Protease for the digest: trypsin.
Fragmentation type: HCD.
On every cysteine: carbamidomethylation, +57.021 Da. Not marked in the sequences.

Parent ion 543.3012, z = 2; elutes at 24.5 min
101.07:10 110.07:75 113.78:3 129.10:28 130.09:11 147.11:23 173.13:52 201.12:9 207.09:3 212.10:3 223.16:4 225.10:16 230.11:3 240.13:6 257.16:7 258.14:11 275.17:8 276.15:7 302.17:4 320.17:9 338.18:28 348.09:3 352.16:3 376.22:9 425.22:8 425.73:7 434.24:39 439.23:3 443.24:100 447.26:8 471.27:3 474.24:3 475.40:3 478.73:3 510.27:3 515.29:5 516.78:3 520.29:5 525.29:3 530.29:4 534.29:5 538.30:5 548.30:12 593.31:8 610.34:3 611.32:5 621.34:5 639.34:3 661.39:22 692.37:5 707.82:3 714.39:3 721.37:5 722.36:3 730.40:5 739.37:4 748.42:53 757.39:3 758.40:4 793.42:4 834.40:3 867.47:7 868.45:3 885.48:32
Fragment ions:
101.07,Imm-Q
110.07,Imm-H
129.10,y1-H2O
130.09,y1-NH3
147.11,y1
173.13,a2
201.12,b2
207.09,internal-HS-H2O
212.10,internal-TQ-H2O
225.10,internal-HS
230.11,internal-TQ
257.16,y2-H2O
258.14,y2-NH3
275.17,y2
320.17,b6++
338.18,b3
376.22,y3
425.22,b4
434.24,y8-H2O++
439.23,internal-HSLT
443.24,y8++
447.26,y4
520.29,b5-H2O
530.29,y5-H2O
534.29,prec-H2O++
538.30,b5
548.30,y5
621.34,b6-H2O
639.34,b6
661.39,y6
692.37,b7-H2O
730.40,y7-H2O
748.42,y7
793.42,b8-H2O
867.47,y8-H2O
868.45,y8-NH3
885.48,y8
Candidates: {"TVHSLTATQK": "50%", "TVHSITATQK": "50%"}
Leucine and isoleucine cannot be told apart here.